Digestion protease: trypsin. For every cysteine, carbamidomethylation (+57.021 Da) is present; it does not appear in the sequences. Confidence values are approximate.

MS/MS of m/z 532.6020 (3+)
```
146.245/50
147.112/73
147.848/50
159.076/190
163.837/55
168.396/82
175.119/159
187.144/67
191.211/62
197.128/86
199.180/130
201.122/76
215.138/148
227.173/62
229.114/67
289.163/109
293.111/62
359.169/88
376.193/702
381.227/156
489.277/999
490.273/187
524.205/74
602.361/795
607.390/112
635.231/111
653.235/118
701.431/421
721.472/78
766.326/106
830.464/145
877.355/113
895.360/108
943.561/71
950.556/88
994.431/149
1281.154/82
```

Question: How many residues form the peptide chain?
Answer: The peptide has 14 residues.

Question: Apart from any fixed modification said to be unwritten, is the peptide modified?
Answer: Modifications to report: none.

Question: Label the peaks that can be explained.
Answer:
175.119  y1 +R
289.163  y2 +N
376.193  y3 +S
489.277  y4 +L
602.361  y5 +L
701.431  y6 +V
830.464  y7 +E
943.561  y8 +L
159.076  b2 +SA
524.205  b5 +SDY
653.235  b6 +E
766.326  b7 +L
895.360  b8 +E
994.431  b9 +V
359.169  y3-NH3
635.231  b6-H2O
877.355  b8-H2O
199.180  int. LL-CO
201.122  int. LS
227.173  int. LL
293.111  int. YE

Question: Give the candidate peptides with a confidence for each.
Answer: SASDYELEVLLSNR
Certainty: very strong

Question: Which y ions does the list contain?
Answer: y1, y2, y3, y4, y5, y6, y7 and y8.